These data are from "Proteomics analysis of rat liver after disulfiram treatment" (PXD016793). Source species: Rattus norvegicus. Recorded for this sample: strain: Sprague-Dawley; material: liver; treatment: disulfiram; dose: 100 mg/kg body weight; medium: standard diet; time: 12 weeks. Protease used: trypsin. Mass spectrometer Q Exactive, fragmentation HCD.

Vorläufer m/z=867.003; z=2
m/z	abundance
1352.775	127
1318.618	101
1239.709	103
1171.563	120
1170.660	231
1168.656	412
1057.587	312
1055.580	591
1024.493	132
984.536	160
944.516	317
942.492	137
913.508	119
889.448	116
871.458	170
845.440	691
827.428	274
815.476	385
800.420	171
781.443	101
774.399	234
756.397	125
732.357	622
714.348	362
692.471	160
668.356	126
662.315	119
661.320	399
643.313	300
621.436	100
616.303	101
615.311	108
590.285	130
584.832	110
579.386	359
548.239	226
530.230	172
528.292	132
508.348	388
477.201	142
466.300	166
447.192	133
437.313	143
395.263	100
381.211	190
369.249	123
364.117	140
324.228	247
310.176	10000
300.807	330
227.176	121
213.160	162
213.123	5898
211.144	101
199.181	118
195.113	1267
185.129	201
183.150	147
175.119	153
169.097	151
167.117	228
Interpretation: IALTM[+15.9949]DLAPLLLAAPPP
Assignment confidence: 99%
Modifications: oxidation on M5 | Elemental formula: C81H137N17O22S | Theoretical neutral mass: 1731.9845 Da | Intensity explained: 81% | Cleavages seen: 10 of 16 | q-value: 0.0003 | Taxon: Rattus norvegicus | Order not shown by the fragments: I1-A2, L3-D6, L12-A13
Annotated peaks: 310.176 is y3; 213.123 is y2; 195.113 is y2-H2O; 845.440 is b8; 1055.580 is b10; 1168.656 is b11; 661.320 is b6; 508.348 is int. PLLLA; 579.386 is int. PLLLAA; 643.313 is b6-H2O; 827.428 is b8-H2O; 324.228 is int. PLL; 774.399 is b7; 167.117 is b2-H2O; 185.129 is b2; 381.211 is y4; 169.097 is int. AP; 183.150 is int. PL-CO; 437.313 is int. PLLL; 477.201 is int. LTM[+15.9949]D; 364.117 is int. TM[+15.9949]D; 942.492 is b9; 447.192 is int. M[+15.9949]DLA; 528.292 is b5-H2O; 1352.775 is b13; 756.397 is b7-H2O; 369.249 is int. LLAA; 227.176 is int. LL; 199.181 is int. LL-CO; 211.144 is int. PL; 781.443 is b8-CH4SO; 395.263 is int. LAPL
Probably mixed in: IVVQGEPGDEFFIILEGTAAVLQR, charge 3, m/z 867.80; its peaks: 175.119 is y1; 213.160 is b2; 944.516 is y9; 1024.493 is b10; 1171.563 is b11; 1318.618 is b12